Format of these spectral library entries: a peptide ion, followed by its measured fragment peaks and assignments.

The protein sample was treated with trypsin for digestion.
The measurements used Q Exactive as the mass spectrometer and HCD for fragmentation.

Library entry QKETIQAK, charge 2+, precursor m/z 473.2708
101.072 = 142 a1 / 102.055 = 34 imm E / 110.072 = 32 / 129.066 = 29 / 129.102 = 982 y1-H2O / 130.086 = 166 y1-NH3 /
147.113 = 305 y1 / 158.092 = 41 / 175.119 = 96 / 186.087 = 38 / 195.113 = 51 / 200.103 = 35 int(QA) /
200.140 = 61 y2-H2O / 213.087 = 34 / 218.150 = 402 y2 / 222.124 = 138 / 223.107 = 47 / 239.114 = 54 /
239.150 = 312 b2-H2O / 240.134 = 361 b2-NH3 / 242.150 = 54 int(IQ) / 271.176 = 38 / 272.172 = 102 / 286.140 = 38 /
313.186 = 35 int(IQA) / 323.173 = 29 / 326.170 = 52 / 328.198 = 125 y3-H2O / 329.182 = 186 y3-NH3 / 341.182 = 39 /
343.198 = 43 int(TIQ) / 346.209 = 184 y3 / 350.183 = 31 / 351.166 = 151 / 368.194 = 30 b3-H2O / 369.177 = 133 b3-NH3 /
409.243 = 68 y7++ / 414.231 = 34 / 452.214 = 34 / 454.229 = 36 / 455.263 = 58 / 455.754 = 159 /
459.293 = 173 y4 / 463.724 = 45 / 464.268 = 999 precursor-H2O++ / 464.762 = 653 precursor-NH3++ / 469.244 = 42 b4-H2O / 470.224 = 74 b4-NH3 /
555.313 = 50 / 560.341 = 386 y5 / 565.297 = 52 / 582.325 = 72 b5-H2O / 583.307 = 67 b5-NH3 / 600.336 = 31 b5 /
671.374 = 132 y6-H2O / 687.341 = 47 / 689.383 = 693 y6 / 706.396 = 85 / 710.383 = 123 b6-H2O / 711.373 = 51 b6-NH3 /
753.423 = 31 / 781.423 = 97 b7-H2O / 782.413 = 35 / 817.481 = 62 y7
ID confidence: 99%

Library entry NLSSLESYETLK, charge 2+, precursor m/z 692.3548
101.072 = 40 / 110.072 = 109 / 130.087 = 45 y1-NH3 / 133.044 = 62 / 136.076 = 453 imm Y / 141.103 = 49 /
147.113 = 66 y1 / 155.118 = 123 / 175.119 = 40 / 183.113 = 213 int(LS-H2O) / 185.165 = 138 / 200.139 = 999 a2 /
201.124 = 52 int(LS) / 210.028 = 51 / 211.107 = 111 b2-NH3 / 228.134 = 345 b2 / 246.129 = 56 / 270.109 = 51 /
270.146 = 64 / 272.165 = 37 / 274.124 = 60 / 276.066 = 41 / 280.131 = 47 / 290.081 = 62 /
297.157 = 57 b3-H2O / 298.139 = 39 b3-NH3 / 305.148 = 60 / 315.168 = 66 b3 / 347.103 = 48 / 361.245 = 101 y3 /
384.189 = 40 b4-H2O / 424.220 = 49 / 429.227 = 44 / 430.141 = 51 / 448.151 = 64 / 457.222 = 52 /
490.290 = 69 y4 / 533.310 = 182 / 539.249 = 48 / 543.226 = 50 / 561.240 = 50 / 586.265 = 46 /
587.351 = 115 / 626.278 = 167 / 643.348 = 49 / 653.353 = 63 y5 / 686.420 = 99 / 699.352 = 39 /
739.363 = 95 / 740.380 = 183 y6 / 799.504 = 174 / 810.393 = 91 / 851.416 = 53 y7-H2O / 869.427 = 253 y7 /
873.376 = 82 / 911.447 = 101 / 928.548 = 238 / 982.507 = 133 y8 / 1022.483 = 40 / 1065.609 = 84 /
1069.537 = 234 y9 / 1138.554 = 61 y10-H2O / 1156.574 = 672 y10 / 1279.628 = 64
ID confidence: 99%

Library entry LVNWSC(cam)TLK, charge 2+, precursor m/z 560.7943
101.071 = 65 / 102.056 = 50 / 104.053 = 101 / 110.072 = 55 / 112.040 = 41 / 120.081 = 214 /
129.102 = 152 y1-H2O / 130.066 = 55 / 130.087 = 50 y1-NH3 / 133.062 = 131 / 136.075 = 142 / 147.113 = 122 y1 /
157.134 = 37 / 159.092 = 58 imm W / 163.112 = 87 / 169.097 = 44 / 178.053 = 65 / 185.165 = 999 a2 /
197.129 = 49 int(TL-H2O) / 201.124 = 40 / 203.066 = 38 / 210.025 = 65 / 213.160 = 292 b2 / 214.119 = 44 int(VN) /
215.139 = 140 int(TL) / 220.093 = 44 / 226.082 = 143 / 243.134 = 53 / 244.093 = 110 / 258.108 = 35 /
260.196 = 59 y2 / 273.134 = 117 int(NW-CO) / 279.131 = 60 / 287.136 = 36 / 300.119 = 40 / 300.155 = 54 /
301.128 = 146 int(NW) / 327.204 = 80 b3 / 329.182 = 54 / 349.117 = 42 int(SC(cam)T) / 353.182 = 46 / 361.244 = 72 y3 /
437.694 = 72 / 444.192 = 46 / 446.203 = 35 y7-NH3++ / 450.231 = 65 / 521.277 = 108 y4 / 537.224 = 70 /
552.277 = 35 precursor-NH3++ / 565.257 = 47 / 608.309 = 409 y5 / 636.291 = 92 / 650.313 = 88 / 705.389 = 56 /
748.407 = 38 / 749.390 = 108 / 767.327 = 40 / 794.388 = 275 y6 / 877.421 = 40 / 878.420 = 47 /
890.415 = 42 y7-H2O / 891.406 = 152 y7-NH3 / 908.430 = 861 y7 / 1007.491 = 136 y8
ID confidence: 99%

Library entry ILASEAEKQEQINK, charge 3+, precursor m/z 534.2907
101.071 = 180 imm Q / 102.055 = 116 imm E / 104.053 = 522 / 110.071 = 98 / 116.070 = 112 / 129.103 = 613 y1-H2O /
130.086 = 141 y1-NH3 / 136.076 = 261 / 143.082 = 180 / 145.097 = 111 / 147.113 = 300 y1 / 147.126 = 78 /
159.077 = 113 / 161.092 = 198 / 171.076 = 136 / 173.092 = 174 / 175.119 = 93 / 178.054 = 72 /
185.127 = 87 / 187.145 = 243 / 189.087 = 378 / 199.180 = 999 a2 / 207.038 = 74 / 209.093 = 76 /
210.025 = 288 / 217.082 = 132 / 226.119 = 90 / 227.176 = 481 b2 / 235.320 = 87 / 240.136 = 115 /
244.130 = 187 y2-NH3 / 261.155 = 366 y2 / 270.109 = 114 int(ASE-H2O) / 288.117 = 98 int(ASE) / 359.153 = 110 int(ASEA) / 365.188 = 137 /
374.241 = 191 y3 / 376.192 = 97 / 489.277 = 264 / 531.317 = 122 / 544.294 = 102 y9++ / 608.810 = 111 y10++ /
618.319 = 243 / 619.323 = 367 / 631.338 = 133 y5 / 652.325 = 313 y11++ / 679.333 = 130 y12-NH3++ / 687.848 = 816 y12++ /
728.352 = 101 / 729.361 = 155 / 730.355 = 129 / 742.388 = 117 / 744.387 = 170 y13++ / 746.375 = 333 /
747.383 = 526 / 759.395 = 137 y6 / 878.422 = 516 / 887.490 = 134 y7 / 1001.447 = 157 / 1016.528 = 168 y8 /
1114.527 = 137
ID confidence: 99%